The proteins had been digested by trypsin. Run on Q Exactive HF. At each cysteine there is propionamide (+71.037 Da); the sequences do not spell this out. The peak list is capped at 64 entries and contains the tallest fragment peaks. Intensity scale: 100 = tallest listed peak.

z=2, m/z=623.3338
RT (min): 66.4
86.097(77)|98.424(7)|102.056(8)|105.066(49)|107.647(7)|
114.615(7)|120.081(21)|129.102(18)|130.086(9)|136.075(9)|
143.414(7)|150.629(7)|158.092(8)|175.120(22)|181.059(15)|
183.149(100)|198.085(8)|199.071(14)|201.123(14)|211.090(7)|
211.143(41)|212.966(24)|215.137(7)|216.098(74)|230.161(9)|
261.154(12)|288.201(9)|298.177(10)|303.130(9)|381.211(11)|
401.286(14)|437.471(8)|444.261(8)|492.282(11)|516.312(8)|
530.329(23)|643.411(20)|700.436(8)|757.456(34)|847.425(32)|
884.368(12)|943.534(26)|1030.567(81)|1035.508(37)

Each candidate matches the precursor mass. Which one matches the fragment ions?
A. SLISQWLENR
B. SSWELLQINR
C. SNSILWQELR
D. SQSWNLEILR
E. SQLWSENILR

Selected: D, SQSWNLEILR.

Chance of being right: 0.99
Fragment matches: {"immonium L/I": 86.097, "immonium E": 102.056, "y1-NH3": 158.092, "y1": 175.120, "b2-H2O": 198.085, "b2-NH3": 199.071, "b2": 216.098, "y2": 288.201, "b3": 303.130, "y3": 401.286, "y4": 530.329, "y5": 643.411, "y6": 757.456, "y7": 943.534, "y8": 1030.567}